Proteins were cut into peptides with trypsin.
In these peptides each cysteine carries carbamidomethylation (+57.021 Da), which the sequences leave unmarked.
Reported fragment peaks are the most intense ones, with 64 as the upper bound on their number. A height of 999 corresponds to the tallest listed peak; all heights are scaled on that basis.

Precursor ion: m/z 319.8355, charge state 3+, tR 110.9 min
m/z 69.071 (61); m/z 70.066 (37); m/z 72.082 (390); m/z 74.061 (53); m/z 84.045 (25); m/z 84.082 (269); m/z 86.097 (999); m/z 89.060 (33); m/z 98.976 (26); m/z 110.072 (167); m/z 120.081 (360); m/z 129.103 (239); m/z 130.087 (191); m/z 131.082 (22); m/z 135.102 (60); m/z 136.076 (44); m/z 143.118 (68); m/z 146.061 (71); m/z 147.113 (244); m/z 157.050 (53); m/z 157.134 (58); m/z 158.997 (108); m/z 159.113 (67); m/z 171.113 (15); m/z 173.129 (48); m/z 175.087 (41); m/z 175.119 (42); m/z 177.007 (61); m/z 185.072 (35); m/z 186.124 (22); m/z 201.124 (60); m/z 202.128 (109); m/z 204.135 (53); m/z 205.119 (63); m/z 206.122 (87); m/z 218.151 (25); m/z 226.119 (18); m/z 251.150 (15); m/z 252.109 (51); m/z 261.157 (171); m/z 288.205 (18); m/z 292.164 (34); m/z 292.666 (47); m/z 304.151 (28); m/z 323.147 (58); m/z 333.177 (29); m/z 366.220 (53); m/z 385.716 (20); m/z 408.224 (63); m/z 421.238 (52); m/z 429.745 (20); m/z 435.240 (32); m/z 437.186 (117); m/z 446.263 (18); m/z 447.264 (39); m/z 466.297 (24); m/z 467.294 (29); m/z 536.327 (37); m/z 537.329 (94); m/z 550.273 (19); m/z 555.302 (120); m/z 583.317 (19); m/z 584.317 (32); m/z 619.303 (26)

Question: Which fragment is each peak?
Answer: 86.097 = immonium L/I; 120.081 = immonium F; 84.082 = immonium K-NH3; 147.113 = y(1)+; 129.103 = y(1)-H2O+; 130.087 = y(1)-NH3+; 261.157 = y(3)+; 110.072 = immonium H; 437.186 = b(4)+; 408.224 = y(4)+; 323.147 = b(3)+; 74.061 = y(1)++; 204.135 = y(2)+; 252.109 = b(2)+; 131.082 = y(3)++; 186.124 = y(2)-H2O+; 550.273 = b(5)+

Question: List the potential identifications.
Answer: NHANLFGGK
Certainty: very high, 99%

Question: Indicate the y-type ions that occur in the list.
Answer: y1, y2, y3 and y4.

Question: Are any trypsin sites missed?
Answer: It has none.

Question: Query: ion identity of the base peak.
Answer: The peak at m/z 86.097 is the ion immonium L/I, which here means the immonium ion of leucine or isoleucine.